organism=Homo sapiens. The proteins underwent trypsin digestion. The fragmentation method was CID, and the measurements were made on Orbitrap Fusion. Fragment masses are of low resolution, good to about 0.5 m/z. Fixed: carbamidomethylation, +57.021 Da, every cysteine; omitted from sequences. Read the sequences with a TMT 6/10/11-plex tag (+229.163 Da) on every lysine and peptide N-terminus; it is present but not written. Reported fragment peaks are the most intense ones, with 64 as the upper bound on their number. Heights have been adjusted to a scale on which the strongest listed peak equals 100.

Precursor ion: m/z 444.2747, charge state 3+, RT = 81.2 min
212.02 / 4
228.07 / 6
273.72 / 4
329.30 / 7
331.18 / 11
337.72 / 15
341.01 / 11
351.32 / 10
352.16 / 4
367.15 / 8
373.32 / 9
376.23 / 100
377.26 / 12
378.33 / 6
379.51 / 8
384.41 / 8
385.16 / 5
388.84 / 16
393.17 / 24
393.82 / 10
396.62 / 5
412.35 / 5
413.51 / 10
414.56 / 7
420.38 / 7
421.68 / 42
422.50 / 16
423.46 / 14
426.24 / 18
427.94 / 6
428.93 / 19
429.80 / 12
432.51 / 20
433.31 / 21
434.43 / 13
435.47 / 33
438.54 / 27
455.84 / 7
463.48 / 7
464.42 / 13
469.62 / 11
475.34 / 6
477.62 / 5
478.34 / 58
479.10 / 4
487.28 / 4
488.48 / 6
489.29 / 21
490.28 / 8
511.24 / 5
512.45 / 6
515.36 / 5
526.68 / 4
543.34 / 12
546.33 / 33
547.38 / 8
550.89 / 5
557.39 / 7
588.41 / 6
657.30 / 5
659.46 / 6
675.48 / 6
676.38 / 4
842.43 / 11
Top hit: AQDIQGIK [0.99]
Mods: only the fixed ones
Elemental formula: C53[13C]8H105N13[15N]2O17
Intensity explained: 45%
Bonds covered: 4 of 7
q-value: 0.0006
Organism: Homo sapiens
Assignments: y4++ (337.72), y1 (376.23), y1 isotope (377.26), b5-H2O++ (384.41), b5++ (393.17), b6++ (421.68), prec-H2O+++ (438.54), b7++ (478.34), y2 (489.29), y2 isotope (490.28), y3 (546.33), y3 isotope (547.38), b4 (657.30), b6 (842.43)